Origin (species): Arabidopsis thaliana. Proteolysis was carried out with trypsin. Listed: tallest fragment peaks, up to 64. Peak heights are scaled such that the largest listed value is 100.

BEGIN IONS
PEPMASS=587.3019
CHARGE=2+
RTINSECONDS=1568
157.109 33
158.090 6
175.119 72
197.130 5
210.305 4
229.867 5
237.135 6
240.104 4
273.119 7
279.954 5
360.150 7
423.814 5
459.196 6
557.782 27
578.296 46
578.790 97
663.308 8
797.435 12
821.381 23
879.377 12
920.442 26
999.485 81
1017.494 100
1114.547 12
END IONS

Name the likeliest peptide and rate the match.
RPVSASQASDR, 99%

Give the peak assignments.
1017.494 = y10+, 578.790 = prec-NH3++, 999.485 = b10+, 175.119 = y1+, 578.296 = prec-H2O++, 157.109 = y1-H2O+, 920.442 = y9+, 821.381 = y8+, 797.435 = b8+, 663.308 = y6+, 360.150 = y3-NH3+, 273.119 = y2-NH3+, 158.090 = y1-NH3+, 237.135 = b2-NH3+, 197.130 = internal-PV

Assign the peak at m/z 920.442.
At m/z 920.442: y9+, corresponding to the last 9 residues (VSASQASDR), charge 1+.